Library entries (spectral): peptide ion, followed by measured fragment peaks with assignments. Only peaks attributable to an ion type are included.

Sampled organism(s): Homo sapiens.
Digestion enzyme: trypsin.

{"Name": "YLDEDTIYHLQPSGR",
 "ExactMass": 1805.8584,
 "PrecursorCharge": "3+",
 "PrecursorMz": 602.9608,
 "mzs": [136.076,175.118,187.144,197.129,215.138,217.081,242.150,245.076,249.160,251.151,277.154,379.205,416.226,461.148,479.247,544.279,586.303,643.830,657.366,708.349,794.423,957.493,1070.557,1530.710,1643.800],
 "intensities": [1.00,0.12,0.09,0.05,0.08,0.04,0.07,0.07,0.39,0.05,0.07,0.04,0.16,0.07,0.06,0.14,0.05,0.04,0.21,0.04,0.45,0.35,0.04,0.22,0.12],
 "annotation": ["imm. Y","y1","internal TI-CO","internal TI-H2O","internal TI","internal DT","internal LQ","internal DE","a2","internal HL","b2","internal HLQ","y4","internal DEDT","y8++","y5","y10++","y11++","y6","y12++","y7","y8","y9","y13","y14"]}
Confidence in the match: 99%